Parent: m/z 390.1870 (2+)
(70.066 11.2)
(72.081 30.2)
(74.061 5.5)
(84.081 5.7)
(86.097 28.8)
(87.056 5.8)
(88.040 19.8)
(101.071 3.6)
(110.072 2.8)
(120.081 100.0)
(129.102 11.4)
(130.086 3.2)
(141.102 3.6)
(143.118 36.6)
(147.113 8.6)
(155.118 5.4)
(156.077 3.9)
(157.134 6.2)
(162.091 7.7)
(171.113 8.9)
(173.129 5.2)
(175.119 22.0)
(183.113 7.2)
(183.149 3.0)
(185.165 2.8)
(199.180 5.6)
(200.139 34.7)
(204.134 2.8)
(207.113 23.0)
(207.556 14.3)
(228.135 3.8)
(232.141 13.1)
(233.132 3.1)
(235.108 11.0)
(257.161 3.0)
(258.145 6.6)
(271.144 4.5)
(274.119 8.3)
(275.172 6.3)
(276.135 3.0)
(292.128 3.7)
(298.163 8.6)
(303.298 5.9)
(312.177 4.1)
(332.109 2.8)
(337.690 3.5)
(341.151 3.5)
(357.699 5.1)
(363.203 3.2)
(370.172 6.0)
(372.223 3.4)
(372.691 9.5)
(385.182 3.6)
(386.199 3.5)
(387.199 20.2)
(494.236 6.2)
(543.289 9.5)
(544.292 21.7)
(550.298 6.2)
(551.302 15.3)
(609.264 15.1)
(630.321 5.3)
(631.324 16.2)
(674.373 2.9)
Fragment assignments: 72.08 [imm(V)], 88.04 [imm(D)], 120.08 [imm(F)], 143.12 [a2+], 171.11 [b2+], 175.12 [y1+], 232.14 [y2+], 258.15 [a3+], 494.24 [y4+], 609.26 [y5+]
Candidate sequences:
#1 AVDFDGR, fairly confident
Error: -1.9 ppm | Matched intensity: 38% | Cleavages seen: 4 of 6 | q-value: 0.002 | Protein: Bromodomain PHD finger transcription factor (Bptf, A2A654) | Protein positions: 1400-1406 | Protein's organism: Mus musculus

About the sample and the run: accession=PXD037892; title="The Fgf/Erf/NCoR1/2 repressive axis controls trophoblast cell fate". The sample analysed here came from Mus musculus. The sample: strain: TSGFP trophoblast stem cell line; material: trophoblast stem cells; genotype: Tbl1x-3xFlag overexpression; treatment: PD0325901; dose: 3 µM; extract: anti-FLAG co-immunoprecipitation of nuclear extract, on-bead digest; method: Q Exactive HF. Enzyme used for proteolysis: trypsin. Fragmentation | HCD.